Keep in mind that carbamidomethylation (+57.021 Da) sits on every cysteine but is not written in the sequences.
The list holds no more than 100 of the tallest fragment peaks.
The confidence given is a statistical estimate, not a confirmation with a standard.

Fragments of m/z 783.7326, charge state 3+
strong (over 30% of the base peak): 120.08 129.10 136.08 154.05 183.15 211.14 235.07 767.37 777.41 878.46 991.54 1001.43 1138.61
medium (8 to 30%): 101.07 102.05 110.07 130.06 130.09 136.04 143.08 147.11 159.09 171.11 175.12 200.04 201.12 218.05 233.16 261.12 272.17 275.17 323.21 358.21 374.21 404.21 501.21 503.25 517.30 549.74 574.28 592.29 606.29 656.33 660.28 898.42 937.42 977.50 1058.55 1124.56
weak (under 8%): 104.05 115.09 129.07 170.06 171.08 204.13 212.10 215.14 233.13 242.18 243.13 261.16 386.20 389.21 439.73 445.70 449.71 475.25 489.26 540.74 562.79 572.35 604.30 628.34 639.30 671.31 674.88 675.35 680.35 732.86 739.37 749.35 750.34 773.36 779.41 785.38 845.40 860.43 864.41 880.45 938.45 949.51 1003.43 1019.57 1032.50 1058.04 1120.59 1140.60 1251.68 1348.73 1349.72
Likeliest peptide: SM(ox)PPKGDSGQPLFLTPYIEAGK
Probability correct: 0.99
Modifications: oxidation on M2
Formula: C106H165N25O33S
Monoisotopic mass: 2348.1722 Da
Precursor error: +1.6 ppm
Source protein: Probable serine carboxypeptidase CPVL (CPVL, Q9H3G5)
Residues: 32-53
Organism: Homo sapiens
Neutral mass: 2348.176 Da
Order not fixed by the main ion series: S1-M2, P3-Q10
Matched peaks: y1 at 147.11, y2 at 204.13, y3 at 275.17, y4 at 404.21, y5 at 517.30, y6 at 680.35, y7 at 777.41, y7^2 at 389.21, y8 at 878.46, y8^2 at 439.73, y9 at 991.54, y10 at 1138.61, y11 at 1251.68, y12^2 at 674.88, y20^2 at 1058.04, b2 at 235.07, b10 at 1001.43, b10^2 at 501.21, b11^2 at 549.74, b12^2 at 606.29, y1-H2O at 129.10, y1-NH3 at 130.09, y4-H2O at 386.20, y10-H2O at 1120.59, b2-CH4SO at 171.08, b11-H2O^2 at 540.74, b13-NH3^2 at 671.31, internal AG at 129.07, internal PL-CO at 183.15, internal PL at 211.14, internal LT at 215.14, internal PY-CO at 233.13, internal LF-CO at 233.16, internal IE at 243.13, internal PY at 261.12, internal LF at 261.16, internal PPK at 323.21, internal PLF at 358.21, internal PYI at 374.21, internal LTPY at 475.25, internal PYIE at 503.25, internal PLFLT at 572.35, imm Q at 101.07, imm E at 102.05, imm M at 104.05, imm F at 120.08, imm Y at 136.08, y20^2+i at 1058.55

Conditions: Sample species: Homo sapiens. Sample conditions: material: ejaculated spermatozoa. Fragmentation by HCD.